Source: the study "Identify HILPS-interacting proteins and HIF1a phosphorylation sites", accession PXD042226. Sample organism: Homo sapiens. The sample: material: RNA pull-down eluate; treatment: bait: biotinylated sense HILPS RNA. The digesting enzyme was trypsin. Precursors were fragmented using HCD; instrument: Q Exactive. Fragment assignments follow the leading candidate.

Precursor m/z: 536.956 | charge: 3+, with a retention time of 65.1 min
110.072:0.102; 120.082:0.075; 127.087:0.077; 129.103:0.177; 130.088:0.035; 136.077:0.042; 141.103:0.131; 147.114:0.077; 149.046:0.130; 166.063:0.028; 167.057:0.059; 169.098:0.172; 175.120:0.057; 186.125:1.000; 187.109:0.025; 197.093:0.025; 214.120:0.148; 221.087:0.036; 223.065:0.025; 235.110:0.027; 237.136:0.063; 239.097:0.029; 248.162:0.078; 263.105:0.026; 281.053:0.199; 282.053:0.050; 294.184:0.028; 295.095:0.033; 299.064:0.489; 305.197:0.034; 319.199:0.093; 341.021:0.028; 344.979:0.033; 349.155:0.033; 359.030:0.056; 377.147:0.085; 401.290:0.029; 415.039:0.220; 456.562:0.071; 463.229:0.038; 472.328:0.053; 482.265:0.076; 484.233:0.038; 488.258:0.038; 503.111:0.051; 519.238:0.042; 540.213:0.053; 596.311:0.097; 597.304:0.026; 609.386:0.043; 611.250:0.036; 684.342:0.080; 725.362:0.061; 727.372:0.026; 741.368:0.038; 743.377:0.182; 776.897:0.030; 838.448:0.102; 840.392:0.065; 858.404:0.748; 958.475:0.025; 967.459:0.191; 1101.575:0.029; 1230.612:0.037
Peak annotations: y(1) = 175.120; y(3) = 401.290; y(4) = 472.328; y(5) = 609.386; y(5)++ = 305.197; y(9) = 1101.575; y(10) = 1230.612; y(11)++ = 684.342; y(11)+++ = 456.562; imm H = 110.072; imm F = 120.082
Best candidate: KIHEEFSEHALLR
Confidence: good, 90%
Alternative assignments: none
Formula: C72H113N21O21
Matched intensity: 10%
Bond coverage: 7 of 12
From protein: Exosome complex exonuclease RRP44 (DIS3, Q9Y2L1)
Protein's organism: Homo sapiens
Precursor neutral mass: 1607.846 Da
Further peaks fit a co-eluting peptide: NVDFNYATK [z=2] - y(1) = 147.114; b(2) = 214.120; y(2) = 248.162; y(3) = 319.199; y(4) = 482.265; y(5) = 596.311; y(6) = 743.377; y(7) = 858.404